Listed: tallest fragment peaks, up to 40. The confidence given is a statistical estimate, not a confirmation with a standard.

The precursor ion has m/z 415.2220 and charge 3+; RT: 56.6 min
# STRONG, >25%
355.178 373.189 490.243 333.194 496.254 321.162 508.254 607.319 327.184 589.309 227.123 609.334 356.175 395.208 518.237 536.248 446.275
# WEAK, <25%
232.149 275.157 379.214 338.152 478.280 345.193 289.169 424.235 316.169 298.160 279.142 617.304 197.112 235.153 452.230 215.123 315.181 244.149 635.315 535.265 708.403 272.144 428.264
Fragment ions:
ion	m/z
y2-17	321.16
a3	345.19
b3-18	355.18
b3	373.19
y3	395.21
internal LTGR	428.26
y4	496.25
a4	508.25
b4-18	518.24
b4	536.25
a5	607.32
y5	609.33
b5-18	617.30
b5	635.32
y6	708.40
Top hit: ESRYVLTGRY
Conf.: very high, 99%
Modifications: none; Monoisotopic mass: 1242.6357 Da; Backbone bonds with an ion: 5 of 9; Termini: one end was not made by the enzyme; Residues whose order the peaks leave open: E1-R3, G8-Y10

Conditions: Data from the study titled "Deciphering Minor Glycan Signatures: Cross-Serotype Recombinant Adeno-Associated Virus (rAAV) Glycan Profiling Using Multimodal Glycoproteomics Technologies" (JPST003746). Sample details: organism: adeno-associated virus (recombinant vector); strain: AAV serotype 5; material: purified recombinant AAV vector preparation. Peptides were generated by digestion with Asp-N. MS used: timsTOF fleX MALDI-2.